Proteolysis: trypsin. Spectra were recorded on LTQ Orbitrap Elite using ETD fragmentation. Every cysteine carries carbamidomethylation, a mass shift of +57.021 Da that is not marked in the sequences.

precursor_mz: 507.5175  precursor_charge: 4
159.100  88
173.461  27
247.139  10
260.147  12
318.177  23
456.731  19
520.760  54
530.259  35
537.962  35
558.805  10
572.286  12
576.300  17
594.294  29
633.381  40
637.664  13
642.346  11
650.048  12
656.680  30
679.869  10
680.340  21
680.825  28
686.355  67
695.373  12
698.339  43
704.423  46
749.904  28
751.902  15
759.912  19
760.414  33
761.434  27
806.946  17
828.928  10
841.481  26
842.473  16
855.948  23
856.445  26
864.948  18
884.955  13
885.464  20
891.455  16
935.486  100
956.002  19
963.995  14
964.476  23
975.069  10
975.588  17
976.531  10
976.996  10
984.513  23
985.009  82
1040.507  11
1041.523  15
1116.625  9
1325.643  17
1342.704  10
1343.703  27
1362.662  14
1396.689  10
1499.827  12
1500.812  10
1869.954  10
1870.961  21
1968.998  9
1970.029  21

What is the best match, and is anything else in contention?
TQADPREPQFHAFIITR
How sure: firm

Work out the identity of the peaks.
z1 at 159.10; c2 at 247.14; z2 at 260.15; c3 at 318.18; c8^2+ at 456.73; c9^2+ at 520.76; c5 at 530.26; z9^2+ at 558.81; c10^2+ at 594.29; z5 at 633.38; c6 at 686.36; c12^2+ at 698.34; z6 at 704.42; z12^2+ at 749.90; z7 at 841.48; z14^2+ at 855.95; z14^2+ isotope at 856.45; c15^2+ at 884.96; c15^2+ isotope at 885.46; z15^2+ at 891.46; c16^2+ at 935.49; c9 at 1040.51; z9 at 1116.63; z11 at 1342.70; z11+H at 1343.70; c16 at 1869.95; c16 isotope at 1870.96

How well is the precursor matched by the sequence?
A theoretical m/z of 507.5169 puts the error at +1.2 ppm.

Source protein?
DENN domain-containing protein 5A (Dennd5a, Q6PAL8), residues 108 to 124.